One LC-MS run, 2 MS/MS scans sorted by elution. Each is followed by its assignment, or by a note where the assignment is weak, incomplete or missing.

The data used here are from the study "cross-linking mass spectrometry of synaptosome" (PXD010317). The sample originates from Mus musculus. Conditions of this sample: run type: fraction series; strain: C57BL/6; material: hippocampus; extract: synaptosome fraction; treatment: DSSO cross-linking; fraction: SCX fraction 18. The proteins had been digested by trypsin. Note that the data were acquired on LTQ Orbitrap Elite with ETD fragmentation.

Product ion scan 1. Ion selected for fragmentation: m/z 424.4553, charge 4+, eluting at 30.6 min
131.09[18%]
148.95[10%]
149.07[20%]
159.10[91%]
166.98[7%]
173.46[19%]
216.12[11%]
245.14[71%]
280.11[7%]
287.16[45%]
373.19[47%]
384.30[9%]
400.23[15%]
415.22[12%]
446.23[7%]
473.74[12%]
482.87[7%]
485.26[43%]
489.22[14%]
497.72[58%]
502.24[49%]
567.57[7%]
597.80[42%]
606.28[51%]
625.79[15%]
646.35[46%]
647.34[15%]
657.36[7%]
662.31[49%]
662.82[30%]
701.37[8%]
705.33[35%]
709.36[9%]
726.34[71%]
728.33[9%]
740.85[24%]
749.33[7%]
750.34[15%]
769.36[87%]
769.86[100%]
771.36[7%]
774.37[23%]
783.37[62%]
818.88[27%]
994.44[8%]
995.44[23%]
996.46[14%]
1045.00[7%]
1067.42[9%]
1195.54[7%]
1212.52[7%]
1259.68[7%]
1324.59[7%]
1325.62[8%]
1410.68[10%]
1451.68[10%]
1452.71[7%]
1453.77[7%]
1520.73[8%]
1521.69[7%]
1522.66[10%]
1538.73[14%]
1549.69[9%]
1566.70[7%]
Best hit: no reliable match

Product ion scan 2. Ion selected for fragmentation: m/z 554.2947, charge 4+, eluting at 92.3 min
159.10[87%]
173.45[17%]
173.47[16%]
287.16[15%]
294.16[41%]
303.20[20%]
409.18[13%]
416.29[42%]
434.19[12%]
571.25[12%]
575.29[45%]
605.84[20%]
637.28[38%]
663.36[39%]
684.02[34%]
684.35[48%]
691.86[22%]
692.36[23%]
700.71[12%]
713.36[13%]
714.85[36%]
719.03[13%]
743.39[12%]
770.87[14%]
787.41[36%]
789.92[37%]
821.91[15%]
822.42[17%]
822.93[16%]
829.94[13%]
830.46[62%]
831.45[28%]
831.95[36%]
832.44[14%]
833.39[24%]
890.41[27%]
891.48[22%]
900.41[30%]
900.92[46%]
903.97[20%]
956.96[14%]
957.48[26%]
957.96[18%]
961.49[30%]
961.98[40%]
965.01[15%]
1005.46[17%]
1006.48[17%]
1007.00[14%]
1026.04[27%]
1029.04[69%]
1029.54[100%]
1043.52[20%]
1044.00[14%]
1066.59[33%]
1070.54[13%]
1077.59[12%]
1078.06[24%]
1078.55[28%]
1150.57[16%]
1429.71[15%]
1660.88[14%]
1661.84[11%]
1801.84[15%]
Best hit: not identified